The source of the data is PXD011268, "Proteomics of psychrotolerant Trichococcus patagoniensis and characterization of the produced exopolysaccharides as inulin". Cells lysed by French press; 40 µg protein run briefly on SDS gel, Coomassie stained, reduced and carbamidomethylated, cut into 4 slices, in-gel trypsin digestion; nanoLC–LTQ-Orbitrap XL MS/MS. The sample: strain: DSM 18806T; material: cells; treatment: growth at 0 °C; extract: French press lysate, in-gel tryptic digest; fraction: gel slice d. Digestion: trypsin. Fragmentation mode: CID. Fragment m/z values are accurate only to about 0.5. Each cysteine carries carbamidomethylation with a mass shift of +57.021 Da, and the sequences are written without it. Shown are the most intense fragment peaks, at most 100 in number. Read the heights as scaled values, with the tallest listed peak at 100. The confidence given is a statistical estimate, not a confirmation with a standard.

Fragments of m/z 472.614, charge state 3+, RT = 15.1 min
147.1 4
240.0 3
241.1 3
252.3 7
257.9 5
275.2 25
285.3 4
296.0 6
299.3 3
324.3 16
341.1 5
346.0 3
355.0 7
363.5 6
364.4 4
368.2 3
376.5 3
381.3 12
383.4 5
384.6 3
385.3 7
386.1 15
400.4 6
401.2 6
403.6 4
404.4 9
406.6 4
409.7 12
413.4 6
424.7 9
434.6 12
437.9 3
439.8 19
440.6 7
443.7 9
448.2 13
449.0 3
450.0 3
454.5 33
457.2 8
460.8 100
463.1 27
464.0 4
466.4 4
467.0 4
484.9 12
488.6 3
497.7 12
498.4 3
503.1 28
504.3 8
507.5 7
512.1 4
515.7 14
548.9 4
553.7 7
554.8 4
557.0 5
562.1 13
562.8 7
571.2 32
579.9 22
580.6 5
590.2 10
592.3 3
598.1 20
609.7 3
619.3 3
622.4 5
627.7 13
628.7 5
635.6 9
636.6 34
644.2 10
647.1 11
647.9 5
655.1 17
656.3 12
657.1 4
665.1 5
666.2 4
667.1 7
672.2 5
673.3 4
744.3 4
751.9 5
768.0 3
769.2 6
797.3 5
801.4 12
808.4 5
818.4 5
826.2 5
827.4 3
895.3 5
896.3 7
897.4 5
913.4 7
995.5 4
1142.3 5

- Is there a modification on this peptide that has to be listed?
  Modifications to report: none.

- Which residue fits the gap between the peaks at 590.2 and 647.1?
  Taking the difference yields 56.9, in agreement with glycine (G), residue mass 57.0.

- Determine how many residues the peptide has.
  Length: 14 residues.

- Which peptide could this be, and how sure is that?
  SGIKVLGNGSVEKK
Est. probability: 0.99

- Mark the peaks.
  147.1: y1
275.2: y2
324.3: y6++
381.3: y7++
386.1: b4
409.7: y8++
424.7: y12+++
443.7: y13+++
448.2: b10-H2O++
457.2: b10++ or y9-H2O++
497.7: b11-H2O++
503.1: y4
504.3: y4 13C
515.7: y10++
562.1: b12-H2O++
571.2: b12++
579.9: y11++
590.2: y5
598.1: b6
635.6: b13++
636.6: y12++
647.1: y6
655.1: b7
769.2: b8
826.2: b9
827.4: b9 13C